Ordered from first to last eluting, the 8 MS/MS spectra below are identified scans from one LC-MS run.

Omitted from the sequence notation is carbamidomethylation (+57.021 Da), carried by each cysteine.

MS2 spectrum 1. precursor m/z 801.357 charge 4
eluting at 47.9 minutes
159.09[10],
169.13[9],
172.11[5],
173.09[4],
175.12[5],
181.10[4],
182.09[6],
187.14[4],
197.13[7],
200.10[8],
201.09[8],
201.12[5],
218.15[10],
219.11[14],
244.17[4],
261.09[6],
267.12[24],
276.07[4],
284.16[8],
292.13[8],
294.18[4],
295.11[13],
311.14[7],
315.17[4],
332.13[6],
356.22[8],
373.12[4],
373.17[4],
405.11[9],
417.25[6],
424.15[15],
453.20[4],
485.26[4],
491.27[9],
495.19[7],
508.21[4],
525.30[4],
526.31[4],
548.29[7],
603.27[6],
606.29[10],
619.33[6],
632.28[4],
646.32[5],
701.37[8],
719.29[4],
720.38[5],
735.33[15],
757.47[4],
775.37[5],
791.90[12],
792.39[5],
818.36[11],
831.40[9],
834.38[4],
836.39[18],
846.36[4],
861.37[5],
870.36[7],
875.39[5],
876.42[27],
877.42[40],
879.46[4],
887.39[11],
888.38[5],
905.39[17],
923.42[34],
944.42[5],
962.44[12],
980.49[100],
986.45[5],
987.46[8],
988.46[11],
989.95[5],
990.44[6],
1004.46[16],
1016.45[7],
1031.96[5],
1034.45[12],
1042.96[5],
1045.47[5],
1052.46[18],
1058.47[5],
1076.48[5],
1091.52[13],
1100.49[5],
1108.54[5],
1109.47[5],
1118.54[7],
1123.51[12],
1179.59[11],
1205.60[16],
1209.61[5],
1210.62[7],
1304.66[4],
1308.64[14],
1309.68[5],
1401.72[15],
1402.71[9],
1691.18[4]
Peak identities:
| m/z | ion |
|---|---|
| 218.15 | y2 |
| 491.27 | y4 |
| 606.29 | y5 |
| 735.33 | y6 |
| 836.39 | y7 |
| 923.42 | y8 |
| 1052.46 | y9 |
| 1123.51 | y10 |
| 1042.96 | y19²⁺ |
| 632.28 | b5 |
| 818.36 | b6 |
| 905.39 | b7 |
| 453.20 | b7²⁺ |
| 1004.46 | b8 |
| 603.27 | b10²⁺ |
| 989.95 | b17²⁺ |
| 201.12 | y2-NH3 |
| 1034.45 | y9-H2O |
| 962.44 | y17-NH3²⁺ |
| 990.44 | y18-H2O²⁺ |
| 887.39 | b7-H2O |
| 888.38 | b7-NH3 |
| 986.45 | b8-H2O |
| 1100.49 | b9-H2O |
| 1031.96 | b18-NH3²⁺ |
| 405.11 | internal CDE |
| 159.09 | imm. W |
Peptide matches: {"VKCDEWSVNSGGKIECETAESTEDCIAK": "very strong"}
Likely co-fragmented peptide: YMEAQPYTAMGNVK (2+), giving b2 295.11, y4 417.25, b3 424.15, b4 495.19, y5 548.29, y6 619.33, y7 720.38, y9 980.49, y11 1179.59

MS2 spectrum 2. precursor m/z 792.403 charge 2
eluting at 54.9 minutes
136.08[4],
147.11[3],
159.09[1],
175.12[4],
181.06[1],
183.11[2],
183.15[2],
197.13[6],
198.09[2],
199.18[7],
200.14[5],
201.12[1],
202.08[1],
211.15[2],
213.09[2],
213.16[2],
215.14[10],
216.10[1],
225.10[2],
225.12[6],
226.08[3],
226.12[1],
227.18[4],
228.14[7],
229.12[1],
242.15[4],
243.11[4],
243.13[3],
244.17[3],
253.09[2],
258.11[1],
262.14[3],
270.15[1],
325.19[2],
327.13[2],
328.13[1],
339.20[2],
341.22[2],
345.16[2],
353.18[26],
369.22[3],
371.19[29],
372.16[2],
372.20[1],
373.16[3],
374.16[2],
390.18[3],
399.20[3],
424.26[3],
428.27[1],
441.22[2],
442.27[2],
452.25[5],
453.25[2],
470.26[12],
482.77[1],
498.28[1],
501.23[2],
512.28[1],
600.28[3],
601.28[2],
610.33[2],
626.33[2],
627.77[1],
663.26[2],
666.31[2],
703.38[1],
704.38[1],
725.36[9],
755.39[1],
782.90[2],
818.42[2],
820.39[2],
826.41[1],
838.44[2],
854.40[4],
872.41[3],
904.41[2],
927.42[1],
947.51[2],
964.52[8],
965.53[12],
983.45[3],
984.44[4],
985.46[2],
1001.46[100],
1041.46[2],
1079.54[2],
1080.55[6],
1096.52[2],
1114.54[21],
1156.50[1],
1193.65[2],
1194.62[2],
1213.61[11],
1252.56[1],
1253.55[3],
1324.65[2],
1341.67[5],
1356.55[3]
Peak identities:
| m/z | ion |
|---|---|
| 663.26 | y5 |
| 904.41 | y7 |
| 1001.46 | y8 |
| 501.23 | y8²⁺ |
| 1114.54 | y9 |
| 1213.61 | y10 |
| 1341.67 | y11 |
| 243.13 | b2 |
| 371.19 | b3 |
| 470.26 | b4 |
| 983.45 | y8-H2O |
| 984.44 | y8-NH3 |
| 1096.52 | y9-H2O |
| 1324.65 | y11-NH3 |
| 225.12 | b2-H2O |
| 353.18 | b3-H2O |
| 452.25 | b4-H2O |
| 215.14 | a2 |
| 442.27 | a4 |
| 183.15 | internal IP-CO |
| 200.14 | internal QV-CO |
| 211.15 | internal IP |
| 213.16 | internal VI |
| 228.14 | internal QV |
| 242.15 | internal IQ |
| 339.20 | internal PLQ |
| 341.22 | internal IQV |
| 610.33 | internal PLQRD |
| 725.36 | internal PLQRDD |
Peptide matches: {"EIQVIPLQRDDEE": "very strong"}
Likely co-fragmented peptide: QNFIDPLQNLHDK (2+), giving y1 147.11, b2 243.11, y2 262.14, b3 390.18, y3 399.20, y5 626.33, y8 964.52

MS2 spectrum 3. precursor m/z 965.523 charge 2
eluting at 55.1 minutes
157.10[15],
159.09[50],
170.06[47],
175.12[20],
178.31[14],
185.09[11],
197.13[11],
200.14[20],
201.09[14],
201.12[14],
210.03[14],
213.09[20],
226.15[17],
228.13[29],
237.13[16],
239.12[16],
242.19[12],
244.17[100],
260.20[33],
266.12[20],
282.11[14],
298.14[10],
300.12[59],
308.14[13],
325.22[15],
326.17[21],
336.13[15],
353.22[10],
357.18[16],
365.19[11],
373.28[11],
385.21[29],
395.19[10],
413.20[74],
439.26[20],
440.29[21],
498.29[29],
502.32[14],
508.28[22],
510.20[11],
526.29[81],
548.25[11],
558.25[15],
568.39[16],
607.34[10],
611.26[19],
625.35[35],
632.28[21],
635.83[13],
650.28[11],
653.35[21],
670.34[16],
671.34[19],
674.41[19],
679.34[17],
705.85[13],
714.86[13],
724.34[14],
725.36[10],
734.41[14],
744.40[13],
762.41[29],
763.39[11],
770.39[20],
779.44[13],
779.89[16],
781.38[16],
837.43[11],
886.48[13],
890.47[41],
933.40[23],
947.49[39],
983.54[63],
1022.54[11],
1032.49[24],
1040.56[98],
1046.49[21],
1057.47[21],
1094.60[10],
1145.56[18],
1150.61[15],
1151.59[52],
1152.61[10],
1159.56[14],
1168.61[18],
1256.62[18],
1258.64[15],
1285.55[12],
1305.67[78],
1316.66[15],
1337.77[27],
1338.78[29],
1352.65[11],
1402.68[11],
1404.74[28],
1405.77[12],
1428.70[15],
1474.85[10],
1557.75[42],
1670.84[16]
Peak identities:
| m/z | ion |
|---|---|
| 260.20 | y2 |
| 373.28 | y3 |
| 502.32 | y4 |
| 674.41 | y6 |
| 886.48 | y8 |
| 983.54 | y9 |
| 1040.56 | y10 |
| 1168.61 | y11 |
| 1305.67 | y12 |
| 653.35 | y12²⁺ |
| 1404.74 | y13 |
| 185.09 | b2 |
| 300.12 | b3 |
| 413.20 | b4 |
| 526.29 | b5 |
| 625.35 | b6 |
| 762.41 | b7 |
| 890.47 | b8 |
| 947.49 | b9 |
| 1256.62 | b12 |
| 679.34 | b13²⁺ |
| 1428.70 | b14 |
| 714.86 | b14²⁺ |
| 1557.75 | b15 |
| 1670.84 | b16 |
| 242.19 | y2-H2O |
| 1022.54 | y10-H2O |
| 1150.61 | y11-H2O |
| 1151.59 | y11-NH3 |
| 282.11 | b3-H2O |
| 395.19 | b4-H2O |
| 508.28 | b5-H2O |
| 607.34 | b6-H2O |
| 744.40 | b7-H2O |
| 670.34 | b13-H2O²⁺ |
| 705.85 | b14-H2O²⁺ |
| 770.39 | b15-H2O²⁺ |
| 157.10 | a2 |
| 385.21 | a4 |
| 498.29 | a5 |
| 201.09 | internal AE |
| 213.09 | internal PD |
| 237.13 | internal VH |
| 266.12 | internal HQ |
| 326.17 | internal PDL |
| 365.19 | internal VHQ |
| 439.26 | internal PDLL |
| 611.26 | internal PPDTAE |
Peptide matches: {"SPDLLVHQGPPDTAEIIK": "very strong"}

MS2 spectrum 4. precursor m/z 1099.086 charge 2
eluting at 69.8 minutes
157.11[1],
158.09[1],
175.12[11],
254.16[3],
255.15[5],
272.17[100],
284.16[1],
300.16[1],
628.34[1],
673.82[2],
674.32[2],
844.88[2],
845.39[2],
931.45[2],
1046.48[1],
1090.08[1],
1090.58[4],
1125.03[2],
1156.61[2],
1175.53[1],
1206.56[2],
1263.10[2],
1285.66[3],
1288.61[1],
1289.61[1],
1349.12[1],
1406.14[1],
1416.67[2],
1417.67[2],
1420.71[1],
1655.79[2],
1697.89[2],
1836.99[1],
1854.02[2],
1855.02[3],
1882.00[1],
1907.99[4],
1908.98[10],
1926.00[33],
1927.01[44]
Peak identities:
| m/z | ion |
|---|---|
| 175.12 | y1 |
| 272.17 | y2 |
| 254.16 | b2 |
| 1156.61 | b10 |
| 1285.66 | b11 |
| 1697.89 | b15 |
| 1926.00 | b17 |
| 157.11 | y1-H2O |
| 158.09 | y1-NH3 |
| 255.15 | y2-NH3 |
| 1907.99 | b17-H2O |
| 1908.98 | b17-NH3 |
| 1090.08 | parent-H2O²⁺ |
| 1090.58 | parent-NH3²⁺ |
| 300.16 | internal GLE |
| 1927.01 | b17 isotope |
Peptide matches: {"RPFTQNLGLEELGIELDPR": "strong"}

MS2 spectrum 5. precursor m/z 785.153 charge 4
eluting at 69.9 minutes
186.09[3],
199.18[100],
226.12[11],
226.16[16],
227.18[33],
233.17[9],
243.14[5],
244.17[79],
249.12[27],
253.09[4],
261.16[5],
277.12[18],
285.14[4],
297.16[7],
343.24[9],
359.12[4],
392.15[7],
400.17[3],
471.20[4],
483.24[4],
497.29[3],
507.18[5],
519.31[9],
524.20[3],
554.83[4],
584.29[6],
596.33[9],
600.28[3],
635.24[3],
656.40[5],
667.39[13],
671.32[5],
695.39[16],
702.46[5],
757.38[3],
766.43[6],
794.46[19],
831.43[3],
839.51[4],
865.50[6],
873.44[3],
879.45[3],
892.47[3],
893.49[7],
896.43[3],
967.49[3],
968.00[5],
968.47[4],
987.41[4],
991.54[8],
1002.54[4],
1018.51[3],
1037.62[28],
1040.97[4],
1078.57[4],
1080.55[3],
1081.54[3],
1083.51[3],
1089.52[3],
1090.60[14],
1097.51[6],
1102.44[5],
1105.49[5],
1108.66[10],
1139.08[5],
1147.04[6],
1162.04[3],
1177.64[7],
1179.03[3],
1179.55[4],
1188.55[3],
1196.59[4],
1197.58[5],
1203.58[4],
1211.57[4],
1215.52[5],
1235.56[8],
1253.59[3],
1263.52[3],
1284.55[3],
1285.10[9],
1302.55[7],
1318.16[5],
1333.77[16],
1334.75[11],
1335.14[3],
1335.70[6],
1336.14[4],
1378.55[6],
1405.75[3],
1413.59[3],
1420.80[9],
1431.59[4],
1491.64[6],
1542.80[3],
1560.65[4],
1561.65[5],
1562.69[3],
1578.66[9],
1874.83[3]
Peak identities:
| m/z | ion |
|---|---|
| 244.17 | y2 |
| 343.24 | y3 |
| 702.46 | y6 |
| 839.51 | y7 |
| 1037.62 | y9 |
| 519.31 | y9²⁺ |
| 1108.66 | y10 |
| 554.83 | y10²⁺ |
| 1333.77 | y12 |
| 667.39 | y12²⁺ |
| 1420.80 | y13 |
| 893.49 | y16²⁺ |
| 1002.54 | y18²⁺ |
| 1318.16 | y23²⁺ |
| 227.18 | b2 |
| 226.16 | y2-H2O |
| 199.18 | a2 |
| 226.12 | internal PQ |
| 233.17 | internal IF-CO |
| 249.12 | internal FE-CO |
| 253.09 | internal HD |
| 261.16 | internal IF |
| 277.12 | internal FE |
| 285.14 | internal FH |
| 297.16 | internal PQA |
| 359.12 | internal DDQ |
| 392.15 | internal FED |
| 400.17 | internal FHD |
| 471.20 | internal AFHD |
| 483.24 | internal PTHF |
| 497.29 | internal HFLV |
| 507.18 | internal FEDD |
| 695.39 | internal PTHFLV |
Peptide matches: {"IIFEDDQCLAFHDISPQAPTHFLVVPK": "very strong"}

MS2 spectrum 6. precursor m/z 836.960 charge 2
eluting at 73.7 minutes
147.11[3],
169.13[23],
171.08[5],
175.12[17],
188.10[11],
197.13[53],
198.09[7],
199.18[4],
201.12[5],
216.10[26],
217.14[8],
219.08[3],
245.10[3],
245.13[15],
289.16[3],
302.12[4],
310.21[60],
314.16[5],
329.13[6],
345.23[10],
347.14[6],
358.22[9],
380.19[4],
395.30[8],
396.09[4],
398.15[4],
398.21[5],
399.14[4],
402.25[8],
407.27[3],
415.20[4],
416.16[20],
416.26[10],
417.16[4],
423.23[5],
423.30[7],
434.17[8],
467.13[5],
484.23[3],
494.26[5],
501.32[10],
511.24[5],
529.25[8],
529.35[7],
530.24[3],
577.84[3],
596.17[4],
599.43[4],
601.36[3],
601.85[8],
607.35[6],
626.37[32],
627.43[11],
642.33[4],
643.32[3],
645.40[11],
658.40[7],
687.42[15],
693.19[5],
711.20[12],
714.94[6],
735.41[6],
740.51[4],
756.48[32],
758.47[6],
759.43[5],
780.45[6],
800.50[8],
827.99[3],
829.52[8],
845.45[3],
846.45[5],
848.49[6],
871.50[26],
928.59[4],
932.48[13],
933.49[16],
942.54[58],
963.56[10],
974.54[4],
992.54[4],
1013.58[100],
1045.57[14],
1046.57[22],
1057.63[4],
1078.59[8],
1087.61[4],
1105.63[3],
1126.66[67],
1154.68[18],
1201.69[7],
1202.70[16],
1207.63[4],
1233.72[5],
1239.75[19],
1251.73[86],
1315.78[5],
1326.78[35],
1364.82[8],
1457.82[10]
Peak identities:
| m/z | ion |
|---|---|
| 175.12 | y1 |
| 345.23 | y3 |
| 416.26 | y4 |
| 529.35 | y5 |
| 756.48 | y7 |
| 871.50 | y8 |
| 942.54 | y9 |
| 1013.58 | y10 |
| 1126.66 | y11 |
| 1239.75 | y12 |
| 1326.78 | y13 |
| 1457.82 | y14 |
| 216.10 | b2 |
| 347.14 | b3 |
| 434.17 | b4 |
| 198.09 | b2-H2O |
| 329.13 | b3-H2O |
| 416.16 | b4-H2O |
| 529.25 | b5-H2O |
| 642.33 | b6-H2O |
| 643.32 | b6-NH3 |
| 188.10 | a2 |
Peptide matches: {"NTMSLLAADNLLAGLR": "very strong"}

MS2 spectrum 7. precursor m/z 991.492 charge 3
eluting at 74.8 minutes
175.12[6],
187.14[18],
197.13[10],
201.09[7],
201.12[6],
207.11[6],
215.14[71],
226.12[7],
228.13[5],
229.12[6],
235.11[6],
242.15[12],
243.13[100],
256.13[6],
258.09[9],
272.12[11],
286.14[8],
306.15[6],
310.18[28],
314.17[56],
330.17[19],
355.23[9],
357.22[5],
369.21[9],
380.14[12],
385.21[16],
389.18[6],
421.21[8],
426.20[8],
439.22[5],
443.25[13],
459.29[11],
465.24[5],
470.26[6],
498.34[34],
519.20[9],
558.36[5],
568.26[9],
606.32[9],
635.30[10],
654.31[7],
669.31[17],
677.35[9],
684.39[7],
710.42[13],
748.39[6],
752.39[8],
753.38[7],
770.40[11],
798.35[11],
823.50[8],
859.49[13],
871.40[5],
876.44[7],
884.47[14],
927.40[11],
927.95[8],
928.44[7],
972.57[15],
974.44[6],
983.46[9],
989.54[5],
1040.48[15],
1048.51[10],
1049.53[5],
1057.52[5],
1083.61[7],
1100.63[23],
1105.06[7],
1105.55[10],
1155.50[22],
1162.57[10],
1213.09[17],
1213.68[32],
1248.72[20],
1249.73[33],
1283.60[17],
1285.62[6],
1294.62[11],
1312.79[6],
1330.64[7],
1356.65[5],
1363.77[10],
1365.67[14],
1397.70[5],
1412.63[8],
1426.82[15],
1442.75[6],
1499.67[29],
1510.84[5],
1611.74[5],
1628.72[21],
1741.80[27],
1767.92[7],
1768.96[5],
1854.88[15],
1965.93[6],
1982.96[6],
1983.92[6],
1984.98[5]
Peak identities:
| m/z | ion |
|---|---|
| 310.18 | y2 |
| 439.22 | y3 |
| 568.26 | y4 |
| 669.31 | y5 |
| 798.35 | y6 |
| 927.40 | y7 |
| 1040.48 | y8 |
| 1155.50 | y9 |
| 1283.60 | y10 |
| 1412.63 | y11 |
| 1499.67 | y12 |
| 1628.72 | y13 |
| 1741.80 | y14 |
| 871.40 | y14²⁺ |
| 1854.88 | y15 |
| 927.95 | y15²⁺ |
| 1982.96 | y16 |
| 1048.51 | y17²⁺ |
| 1105.06 | y18²⁺ |
| 1162.57 | y19²⁺ |
| 1213.09 | y20²⁺ |
| 1294.62 | y21²⁺ |
| 1365.67 | y23²⁺ |
| 243.13 | b2 |
| 314.17 | b3 |
| 385.21 | b4 |
| 421.21 | y3-H2O |
| 1965.93 | y16-NH3 |
| 983.46 | y16-NH3²⁺ |
| 1285.62 | y21-H2O²⁺ |
| 1356.65 | y23-H2O²⁺ |
| 215.14 | a2 |
| 201.09 | internal EA |
| 201.12 | internal DL-CO |
| 207.11 | internal AY-CO |
| 229.12 | internal DL |
| 235.11 | internal AY |
| 242.15 | internal LQ |
| 272.12 | internal EAA |
| 306.15 | internal AAY |
| 330.17 | internal TDL |
| 355.23 | internal LLQ |
| 380.14 | internal YTD |
| 443.25 | internal TDLL |
| 470.26 | internal DLLQ |
| 1105.55 | y18²⁺ isotope |
Peptide matches: {"LEAAYTDLLQLLESEKDLEETEEYK": "very strong"}

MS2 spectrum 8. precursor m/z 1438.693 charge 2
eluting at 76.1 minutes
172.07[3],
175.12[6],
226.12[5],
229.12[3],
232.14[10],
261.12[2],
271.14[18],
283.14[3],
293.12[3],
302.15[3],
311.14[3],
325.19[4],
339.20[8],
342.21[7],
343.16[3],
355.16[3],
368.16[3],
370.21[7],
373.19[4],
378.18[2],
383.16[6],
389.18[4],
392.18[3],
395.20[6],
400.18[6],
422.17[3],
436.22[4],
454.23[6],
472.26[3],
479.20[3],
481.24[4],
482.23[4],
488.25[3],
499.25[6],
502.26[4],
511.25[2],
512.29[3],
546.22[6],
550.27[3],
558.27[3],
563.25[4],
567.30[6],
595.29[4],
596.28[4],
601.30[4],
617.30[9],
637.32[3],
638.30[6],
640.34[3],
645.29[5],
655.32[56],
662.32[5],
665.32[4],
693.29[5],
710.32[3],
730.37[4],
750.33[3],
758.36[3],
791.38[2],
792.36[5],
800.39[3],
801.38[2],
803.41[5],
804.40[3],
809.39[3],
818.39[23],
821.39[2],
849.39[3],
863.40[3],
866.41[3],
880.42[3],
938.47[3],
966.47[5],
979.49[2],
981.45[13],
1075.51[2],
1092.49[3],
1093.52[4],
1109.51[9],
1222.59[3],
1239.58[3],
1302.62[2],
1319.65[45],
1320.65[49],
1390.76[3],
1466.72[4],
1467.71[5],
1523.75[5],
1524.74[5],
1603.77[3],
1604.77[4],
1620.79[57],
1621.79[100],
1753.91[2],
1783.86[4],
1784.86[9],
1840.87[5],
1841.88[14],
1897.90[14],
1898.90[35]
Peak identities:
| m/z | ion |
|---|---|
| 175.12 | y1 |
| 232.14 | y2 |
| 395.20 | y3 |
| 558.27 | y4 |
| 655.32 | y5 |
| 818.39 | y6 |
| 981.45 | y7 |
| 1109.51 | y8 |
| 1222.59 | y9 |
| 1319.65 | y10 |
| 1466.72 | y11 |
| 1523.75 | y12 |
| 1620.79 | y13 |
| 1783.86 | y14 |
| 1840.87 | y15 |
| 1897.90 | y16 |
| 271.14 | b3 |
| 370.21 | b4 |
| 499.25 | b5 |
| 662.32 | b6 |
| 809.39 | b7 |
| 866.41 | b8 |
| 979.49 | b9 |
| 1093.52 | b11 |
| 378.18 | y3-NH3 |
| 638.30 | y5-NH3 |
| 1092.49 | y8-NH3 |
| 1302.62 | y10-NH3 |
| 1603.77 | y13-NH3 |
| 481.24 | b5-H2O |
| 482.23 | b5-NH3 |
| 645.29 | b6-NH3 |
| 791.38 | b7-H2O |
| 792.36 | b7-NH3 |
| 1239.58 | b12-NH3 |
| 342.21 | a4 |
| 172.07 | internal GN |
| 229.12 | internal VE |
| 261.12 | internal YP |
| 283.14 | internal YF-CO |
| 293.12 | internal EY |
| 302.15 | internal PGF |
| 311.14 | internal YF |
| 339.20 | internal PLQ |
| 343.16 | internal NVE |
| 368.16 | internal YFG |
| 392.18 | internal VEY |
| 400.18 | internal GNVE |
| 502.26 | internal PLQY |
| 512.29 | internal PGFPL |
| 640.34 | internal PGFPLQ |
| 1320.65 | y10 isotope |
| 1467.71 | y11 isotope |
| 1524.74 | y12 isotope |
| 1604.77 | y13-NH3 isotope |
| 1621.79 | y13 isotope |
Peptide matches: {"VGNVEYFGLGGYPGFPLQYYPYYGR": "very strong"}

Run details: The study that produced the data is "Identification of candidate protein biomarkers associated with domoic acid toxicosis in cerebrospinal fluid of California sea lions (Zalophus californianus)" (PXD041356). The sample was sourced from Zalophus californianus. Proteomics of cerebrospinal fluid from stranded California sea lions to find candidate biomarkers of domoic acid toxicosis. Animals were grouped as acute toxicosis (n=8), chronic toxicosis (n=19) or no toxicosis (n=13), with 40 post-mortem CSF samples analysed label-free. Sample conditions: material: cerebrospinal fluid; setting: stranded animals in rehabilitation, collected post-mortem. The digest was prepared with trypsin. Mass spectrometer: Orbitrap Fusion Lumos.